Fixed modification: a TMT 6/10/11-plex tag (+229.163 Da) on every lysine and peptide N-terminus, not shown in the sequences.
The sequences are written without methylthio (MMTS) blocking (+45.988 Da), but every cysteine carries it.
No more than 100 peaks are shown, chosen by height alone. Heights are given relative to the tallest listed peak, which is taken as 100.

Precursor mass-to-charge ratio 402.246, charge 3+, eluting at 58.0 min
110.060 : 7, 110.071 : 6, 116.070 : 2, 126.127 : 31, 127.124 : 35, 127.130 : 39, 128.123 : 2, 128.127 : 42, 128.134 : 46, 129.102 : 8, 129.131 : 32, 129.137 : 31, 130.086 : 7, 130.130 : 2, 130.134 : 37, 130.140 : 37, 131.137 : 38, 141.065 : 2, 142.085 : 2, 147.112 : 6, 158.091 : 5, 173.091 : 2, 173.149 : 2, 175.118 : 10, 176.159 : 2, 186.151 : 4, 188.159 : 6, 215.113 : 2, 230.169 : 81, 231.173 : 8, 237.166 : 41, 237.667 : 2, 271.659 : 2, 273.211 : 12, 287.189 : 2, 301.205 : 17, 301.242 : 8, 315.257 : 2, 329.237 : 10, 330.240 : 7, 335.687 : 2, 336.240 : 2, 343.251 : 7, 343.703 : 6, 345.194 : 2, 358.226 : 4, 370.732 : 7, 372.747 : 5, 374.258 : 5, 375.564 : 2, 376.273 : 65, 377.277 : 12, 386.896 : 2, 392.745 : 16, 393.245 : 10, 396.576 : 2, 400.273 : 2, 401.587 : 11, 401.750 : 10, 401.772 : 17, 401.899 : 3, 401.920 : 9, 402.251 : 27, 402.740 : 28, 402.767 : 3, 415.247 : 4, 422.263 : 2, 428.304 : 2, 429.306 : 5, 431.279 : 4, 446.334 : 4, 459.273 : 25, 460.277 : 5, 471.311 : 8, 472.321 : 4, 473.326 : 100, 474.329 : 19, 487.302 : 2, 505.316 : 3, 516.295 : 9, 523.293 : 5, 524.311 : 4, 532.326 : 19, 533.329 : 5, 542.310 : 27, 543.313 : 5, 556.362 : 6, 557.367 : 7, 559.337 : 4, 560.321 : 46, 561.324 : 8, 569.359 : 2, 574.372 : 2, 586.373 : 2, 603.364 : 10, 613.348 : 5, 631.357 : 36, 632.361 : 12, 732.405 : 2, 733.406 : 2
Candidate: ATGTATPK
Certainty: very strong, 98%
Modified residues: only the fixed ones; Chemical formula: C47[13C]8H95N11[15N]2O16; Calculated mass: 1203.7229 Da; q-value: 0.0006; Source protein: Histone H1.4 (H1-4, P15865)
What each peak is: 473.326 (y2); 230.169 (whole tag); 376.273 (y1); 560.321 (b4); 128.134 (tag reporter); 128.127 (tag reporter); 237.166 (y2^2+); 127.130 (tag reporter); 131.137 (tag reporter); 130.140 (tag reporter); 130.134 (tag reporter); 631.357 (b5); 127.124 (tag reporter); 129.131 (tag reporter); 126.127 (tag reporter); 129.137 (tag reporter); 542.310 (b4-H2O); 459.273 (b3); 474.329 (y2 13C); 532.326 (a4); 301.205 (b1); 377.277 (y1 13C); 632.361 (b5 13C); 273.211 (a1); 603.364 (a5); 231.173 (whole tag 13C); 561.324 (b4 13C); 556.362 (y3-H2O); 543.313 (b4-H2O 13C); 533.329 (a4 13C); 374.258 (a2); 460.277 (b3 13C); 613.348 (b5-H2O); 431.279 (a3); 237.667 (y2^2+ 13C); 732.405 (b6); 574.372 (y3); 173.091 (internal TA); 130.130 (tag reporter); 128.123 (tag reporter)

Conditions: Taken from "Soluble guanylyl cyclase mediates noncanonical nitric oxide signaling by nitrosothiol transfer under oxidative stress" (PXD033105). The study's record names Mus musculus and Rattus norvegicus. The proteins were cleaved with trypsin. Mass spectrometer: Q Exactive HF.